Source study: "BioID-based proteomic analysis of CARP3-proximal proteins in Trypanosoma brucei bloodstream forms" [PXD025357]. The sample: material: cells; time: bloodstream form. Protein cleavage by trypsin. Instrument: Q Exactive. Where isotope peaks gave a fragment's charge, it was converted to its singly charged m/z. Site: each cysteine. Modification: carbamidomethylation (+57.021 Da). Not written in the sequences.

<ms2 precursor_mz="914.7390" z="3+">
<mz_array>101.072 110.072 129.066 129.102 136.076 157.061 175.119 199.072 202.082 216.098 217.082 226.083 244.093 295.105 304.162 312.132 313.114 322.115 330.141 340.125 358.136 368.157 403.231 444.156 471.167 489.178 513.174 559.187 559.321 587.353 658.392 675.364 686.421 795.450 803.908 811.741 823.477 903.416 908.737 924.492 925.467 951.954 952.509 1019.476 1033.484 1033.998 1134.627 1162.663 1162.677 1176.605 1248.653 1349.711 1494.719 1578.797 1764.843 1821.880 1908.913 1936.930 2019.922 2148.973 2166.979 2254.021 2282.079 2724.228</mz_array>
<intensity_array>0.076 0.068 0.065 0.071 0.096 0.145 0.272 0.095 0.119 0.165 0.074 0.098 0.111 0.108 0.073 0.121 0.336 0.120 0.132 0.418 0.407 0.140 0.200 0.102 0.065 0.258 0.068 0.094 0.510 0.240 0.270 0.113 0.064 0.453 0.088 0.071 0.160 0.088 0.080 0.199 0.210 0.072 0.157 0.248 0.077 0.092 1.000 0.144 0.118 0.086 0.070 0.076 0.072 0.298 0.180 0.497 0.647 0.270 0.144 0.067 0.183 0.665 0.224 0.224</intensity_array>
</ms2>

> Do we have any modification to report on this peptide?
Yes. On the peptide: formylation on the N-terminus.

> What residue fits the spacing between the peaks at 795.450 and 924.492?
With a residue mass of 129.043, glutamate (E) matches the gap of 129.042.

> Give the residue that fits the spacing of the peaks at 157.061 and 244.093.
Between the peaks lies a gap of 87.032, matching serine (S), for which the residue mass is 87.032.

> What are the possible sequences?
  [Formyl]-QSNMSEESGGEGGDTNPLEHVGVVER: high

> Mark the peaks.
101.072: Imm-Q, 110.072: Imm-H, 129.066: a1, 157.061: b1, 175.119: y1, 199.072: internal-SE-18, 202.082: internal-SN, 216.098: a2, 217.082: internal-SE, 226.083: b2-18, 244.093: b2, 304.162: y2, 330.141: a3, 340.125: b3-18, 358.136: b3, 403.231: y3, 471.167: b4-18, 489.178: b4, 559.187: b5-17, 559.321: y5, 658.392: y6, 675.364: y12^2, 795.450: y7, 908.737: precursor-18^3, 924.492: y8, 1019.476: y20^2, 1134.627: y10, 1349.711: y12, 1578.797: y15, 1764.843: y17, 1821.880: y18, 1908.913: y19, 2019.922: y20-18, 2148.973: y21-18, 2166.979: y21, 2254.021: y22

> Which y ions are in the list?
y1, y2, y3, y5, y6, y7, y8, y10, y12, y15, y17, y18, y19, y20, y21 and y22.

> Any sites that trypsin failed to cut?
No.

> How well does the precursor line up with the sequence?
The theoretical value, m/z 914.7351, yields a relative error of +4.3 ppm.

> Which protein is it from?
Sodium stibogluconate resistance protein (Tb07.27E10.660, Q57ZF5), residues 168 to 193.